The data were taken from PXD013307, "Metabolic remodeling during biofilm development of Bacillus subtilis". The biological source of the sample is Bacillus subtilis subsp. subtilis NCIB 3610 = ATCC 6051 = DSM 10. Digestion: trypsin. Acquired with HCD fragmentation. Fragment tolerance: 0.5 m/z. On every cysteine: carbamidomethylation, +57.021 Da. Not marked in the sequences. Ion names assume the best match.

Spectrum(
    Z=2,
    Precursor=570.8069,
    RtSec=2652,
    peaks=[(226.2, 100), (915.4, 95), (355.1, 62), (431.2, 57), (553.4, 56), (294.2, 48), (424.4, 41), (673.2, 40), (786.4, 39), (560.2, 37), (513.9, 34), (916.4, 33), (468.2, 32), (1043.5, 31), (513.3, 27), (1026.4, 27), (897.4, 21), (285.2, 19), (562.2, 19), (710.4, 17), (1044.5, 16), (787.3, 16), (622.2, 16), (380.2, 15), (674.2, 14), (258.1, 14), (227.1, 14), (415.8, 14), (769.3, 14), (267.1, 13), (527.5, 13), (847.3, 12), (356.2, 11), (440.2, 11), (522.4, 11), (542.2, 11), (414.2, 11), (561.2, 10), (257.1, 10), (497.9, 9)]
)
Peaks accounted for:
- 294.2: y2+ +FK
- 431.2: y3+ +H
- 560.2: y4+ +E
- 673.2: y5+ +I
- 786.4: y6+ +I
- 915.4: y7+ +E
- 1043.5: y8+ +Q
- 522.4: y8++
- 226.2: b2+ +PQ
- 355.1: b3+ +E
- 468.2: b4+ +I
- 710.4: b6+ +IE
- 847.3: b7+ +H
- 424.4: b7++
- 497.9: b8++ +F
- 414.2: y3-NH3+
- 542.2: y4-H2O+
- 897.4: y7-H2O+
- 1026.4: y8-NH3+
- 440.2: a4+
- 356.2: b3+ M+1
- 561.2: y4+ M+1
- 674.2: y5+ M+1
- 787.3: y6+ M+1
- 916.4: y7+ M+1
- 1044.5: y8+ M+1
Putative IDs:
1. PQEIIEHFK 0.99
Calculated monoisotopic mass: 1139.5975 Da | Mass error: +1.5 ppm | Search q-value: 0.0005 | Taxon: Bacillus subtilis | Cleavage: one end was not made by the enzyme